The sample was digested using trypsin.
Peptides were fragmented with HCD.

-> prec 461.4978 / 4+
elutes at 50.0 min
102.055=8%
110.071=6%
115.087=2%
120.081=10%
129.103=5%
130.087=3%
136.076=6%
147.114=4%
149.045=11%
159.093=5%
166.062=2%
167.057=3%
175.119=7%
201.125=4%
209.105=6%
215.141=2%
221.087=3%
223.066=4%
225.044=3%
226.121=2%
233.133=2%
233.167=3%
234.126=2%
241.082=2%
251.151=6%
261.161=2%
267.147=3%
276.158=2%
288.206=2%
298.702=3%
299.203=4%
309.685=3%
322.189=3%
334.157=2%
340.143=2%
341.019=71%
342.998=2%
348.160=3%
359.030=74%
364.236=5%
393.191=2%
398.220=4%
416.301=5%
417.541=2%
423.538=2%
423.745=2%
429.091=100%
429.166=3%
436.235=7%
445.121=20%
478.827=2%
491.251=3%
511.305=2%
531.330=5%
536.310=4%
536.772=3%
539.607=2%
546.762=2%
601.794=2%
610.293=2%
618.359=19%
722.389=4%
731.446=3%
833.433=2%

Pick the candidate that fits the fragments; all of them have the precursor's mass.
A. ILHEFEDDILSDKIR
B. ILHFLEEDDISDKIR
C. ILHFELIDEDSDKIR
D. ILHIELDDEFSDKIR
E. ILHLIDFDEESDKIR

B = ILHFLEEDDISDKIR. Matches among the b and y ions: 9 for A, 12 for B, 9 for C, 8 for D and 8 for E.

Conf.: firm, 99%
Annotation:
m/z 102.055: imm(E)
m/z 110.071: imm(H)
m/z 120.081: imm(F)
m/z 175.119: y1
m/z 288.206: y2
m/z 309.685: y5^2
m/z 364.236: b3
m/z 416.301: y3
m/z 423.745: y7^2
m/z 511.305: b4
m/z 531.330: y4
m/z 536.772: y9-H2O^2
m/z 539.607: y13^3
m/z 601.794: y10-NH3^2
m/z 610.293: y10^2
m/z 618.359: y5
m/z 731.446: y6
Another precursor seems to contribute: AHLNPQWFLEK (3+, m/z 461.58): y1 147.114, b2 209.105, y2 276.158, b3 322.189, b4 436.235, y4 536.310, y5 722.389